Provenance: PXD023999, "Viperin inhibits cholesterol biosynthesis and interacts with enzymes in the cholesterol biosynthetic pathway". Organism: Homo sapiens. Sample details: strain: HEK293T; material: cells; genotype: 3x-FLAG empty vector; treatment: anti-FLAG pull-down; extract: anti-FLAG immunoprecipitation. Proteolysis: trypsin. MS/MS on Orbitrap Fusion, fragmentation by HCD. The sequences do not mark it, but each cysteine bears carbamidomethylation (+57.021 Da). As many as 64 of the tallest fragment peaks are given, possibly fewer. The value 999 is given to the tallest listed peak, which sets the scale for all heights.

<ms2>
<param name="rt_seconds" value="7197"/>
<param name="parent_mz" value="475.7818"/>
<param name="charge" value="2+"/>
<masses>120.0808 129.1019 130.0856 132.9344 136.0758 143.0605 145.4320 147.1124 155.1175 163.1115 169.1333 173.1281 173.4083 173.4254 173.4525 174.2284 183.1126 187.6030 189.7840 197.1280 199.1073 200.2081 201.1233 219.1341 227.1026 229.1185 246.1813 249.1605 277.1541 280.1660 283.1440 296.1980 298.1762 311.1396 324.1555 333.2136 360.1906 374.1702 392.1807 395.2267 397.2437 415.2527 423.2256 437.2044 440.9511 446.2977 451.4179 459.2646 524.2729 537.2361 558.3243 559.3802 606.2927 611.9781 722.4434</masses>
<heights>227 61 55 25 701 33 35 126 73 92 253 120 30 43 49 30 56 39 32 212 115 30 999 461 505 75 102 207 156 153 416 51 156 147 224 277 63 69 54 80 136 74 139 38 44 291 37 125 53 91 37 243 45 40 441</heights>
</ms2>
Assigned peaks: 147.1124 y1; 246.1813 y2; 446.2977 y4; 559.3802 y5; 722.4434 y6; 229.1185 b2; 392.1807 b3; 129.1019 y1-H2O; 130.0856 y1-NH3; 374.1702 b3-H2O; 201.1233 a2; 136.0758 immonium Y
Ranked matches:
1) VEYLSLVK (0.98)
Modified residues: none | Explained intensity: 38% | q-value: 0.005 | Protein match: DNA primase small subunit (PRIM1, P49642) | Location: 186-193 | Taxon: Homo sapiens | Precursor neutral mass: 949.549 Da | Order not fixed by the main ion series: V1-E2, S5-L6